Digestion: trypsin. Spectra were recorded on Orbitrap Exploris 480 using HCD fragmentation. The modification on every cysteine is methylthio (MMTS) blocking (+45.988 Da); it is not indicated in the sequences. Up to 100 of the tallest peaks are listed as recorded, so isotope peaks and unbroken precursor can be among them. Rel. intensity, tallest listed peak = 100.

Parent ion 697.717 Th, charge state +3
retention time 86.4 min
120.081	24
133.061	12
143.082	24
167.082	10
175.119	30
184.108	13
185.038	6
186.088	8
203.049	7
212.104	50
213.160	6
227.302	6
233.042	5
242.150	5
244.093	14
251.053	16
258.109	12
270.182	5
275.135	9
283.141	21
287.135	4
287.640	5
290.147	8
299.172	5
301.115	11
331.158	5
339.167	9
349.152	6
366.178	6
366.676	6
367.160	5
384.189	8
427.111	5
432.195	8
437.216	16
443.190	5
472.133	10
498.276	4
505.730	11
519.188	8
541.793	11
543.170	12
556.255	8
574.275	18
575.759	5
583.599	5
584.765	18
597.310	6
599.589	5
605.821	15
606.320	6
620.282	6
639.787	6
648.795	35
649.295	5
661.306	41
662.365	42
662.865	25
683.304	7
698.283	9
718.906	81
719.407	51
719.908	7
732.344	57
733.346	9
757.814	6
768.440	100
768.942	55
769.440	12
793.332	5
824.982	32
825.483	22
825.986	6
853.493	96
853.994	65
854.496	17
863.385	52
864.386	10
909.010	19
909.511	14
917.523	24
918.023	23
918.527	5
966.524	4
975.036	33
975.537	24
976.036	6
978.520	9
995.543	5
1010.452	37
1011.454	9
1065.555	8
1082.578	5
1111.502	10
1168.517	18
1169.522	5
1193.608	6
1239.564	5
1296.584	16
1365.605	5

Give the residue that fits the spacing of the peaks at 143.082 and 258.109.
The distance between the peaks is 115.027, which fits the residue mass of aspartate (D), 115.027.

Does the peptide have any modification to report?
Negative.

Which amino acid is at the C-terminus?
The residue is arginine (R).

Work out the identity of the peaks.
120.081 (imm F), 143.082 (b2+), 175.119 (y1+), 186.088 (int. QG), 213.160 (int. LV), 242.150 (int. LQ), 244.093 (int. DQ), 258.109 (b3+), 270.182 (int. GLV), 299.172 (int. QGL), 301.115 (int. DQG), 443.190 (b5+), 498.276 (y8++), 541.793 (y9++), 597.310 (y10-NH3++), 605.821 (y10++), 606.320 (y10++ isotope), 662.365 (y11++), 662.865 (y11++ isotope), 718.906 (y12++), 719.407 (y12++ isotope), 719.908 (y12++ 2nd isotope), 824.982 (y14++), 825.483 (y14++ isotope), 825.986 (y14++ 2nd isotope), 853.493 (y15++), 853.994 (y15++ isotope), 854.496 (y15++ 2nd isotope), 909.010 (y16-NH3++), 909.511 (y16-NH3++ isotope), 917.523 (y16++), 918.023 (y16++ isotope), 918.527 (y16++ 2nd isotope), 966.524 (y17-NH3++), 975.036 (y17++), 975.537 (y17++ isotope), 976.036 (y17++ 2nd isotope), 978.520 (y8-NH3+), 995.543 (y8+), 1065.555 (y9-NH3+), 1082.578 (y9+), 1193.608 (y10-NH3+)

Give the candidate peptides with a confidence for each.
AADQGLVILQSPTVGYFRR
ID confidence: secure
Other contenders: -

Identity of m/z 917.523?
m/z 917.523: y16++, the last 16 residues (QGLVILQSPTVGYFRR), charge 2+.

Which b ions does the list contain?
b2, b3 and b5.